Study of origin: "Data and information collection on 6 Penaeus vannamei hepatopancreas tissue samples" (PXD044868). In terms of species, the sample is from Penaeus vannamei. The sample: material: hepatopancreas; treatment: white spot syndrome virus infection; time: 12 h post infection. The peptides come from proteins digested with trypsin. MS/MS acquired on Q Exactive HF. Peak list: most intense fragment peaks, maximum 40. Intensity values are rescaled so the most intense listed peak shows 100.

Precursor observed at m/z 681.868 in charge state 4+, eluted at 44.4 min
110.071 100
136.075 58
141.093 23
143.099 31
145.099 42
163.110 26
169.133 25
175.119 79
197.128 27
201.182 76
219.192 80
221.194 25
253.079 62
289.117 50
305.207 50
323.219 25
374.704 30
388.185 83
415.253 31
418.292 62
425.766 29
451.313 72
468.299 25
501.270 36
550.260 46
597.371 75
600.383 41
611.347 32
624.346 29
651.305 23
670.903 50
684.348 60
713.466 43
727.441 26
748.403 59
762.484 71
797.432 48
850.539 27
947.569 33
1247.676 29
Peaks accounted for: imm(Y) (136.075); y1 (175.119); b1 (418.292); y4 (550.260); b5++ (597.371); y5 (651.305); b6++ (670.903); b7++ (727.441)
Peptide call: [iTRAQ8plex]-IIK[iTRAQ8plex]DDFLQQNSYTPYDR [90%]
Molecular formula: C109[13C]14H190N30[15N]2O37 | Bond coverage: 7 of 16 | Source protein: H(+)-transporting two-sector ATPase (C7M84_024581, A0A3R7MHZ7) | Location: 481-497 | Organism: Penaeus vannamei | Neutral mass: 2723.443 Da | Residues whose order the peaks leave open: I2-D5, Q8-Y12, P14-D16